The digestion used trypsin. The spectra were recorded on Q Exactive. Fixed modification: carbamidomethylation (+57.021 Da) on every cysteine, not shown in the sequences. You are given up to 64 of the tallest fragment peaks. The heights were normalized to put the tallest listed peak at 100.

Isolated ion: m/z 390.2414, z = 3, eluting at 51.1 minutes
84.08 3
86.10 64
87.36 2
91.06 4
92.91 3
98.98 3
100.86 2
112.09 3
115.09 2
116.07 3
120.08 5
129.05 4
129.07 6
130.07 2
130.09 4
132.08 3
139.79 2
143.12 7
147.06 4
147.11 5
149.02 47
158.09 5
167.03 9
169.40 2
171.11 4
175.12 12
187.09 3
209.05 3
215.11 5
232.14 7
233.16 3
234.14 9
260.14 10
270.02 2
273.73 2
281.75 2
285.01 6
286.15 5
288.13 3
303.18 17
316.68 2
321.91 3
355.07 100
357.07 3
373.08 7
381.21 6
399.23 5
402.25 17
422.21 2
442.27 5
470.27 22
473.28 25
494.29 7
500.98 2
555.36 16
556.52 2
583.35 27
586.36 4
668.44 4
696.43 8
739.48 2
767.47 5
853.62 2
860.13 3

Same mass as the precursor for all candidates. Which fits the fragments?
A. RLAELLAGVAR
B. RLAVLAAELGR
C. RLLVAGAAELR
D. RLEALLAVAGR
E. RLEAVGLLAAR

Option D, RLEALLAVAGR. b and y ions matched to peaks: 8 for A, 2 for B, 1 for C, 11 for D and 3 for E.

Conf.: high
Annotation: 86.10 (Imm-L/I), 112.09 (Imm-R-NH3), 129.07 (AG internal), 143.12 (AV-CO internal), 158.09 (y1-NH3), 171.11 (AV internal), 175.12 (y1), 215.11 (y2-NH3), 232.14 (y2), 286.15 (y3-NH3), 303.18 (y3), 399.23 (b3), 402.25 (y4), 442.27 (a4), 470.27 (b4), 473.28 (y5), 555.36 (a5), 583.35 (b5), 586.36 (y6), 668.44 (a6), 696.43 (b6), 739.48 (a7), 767.47 (b7)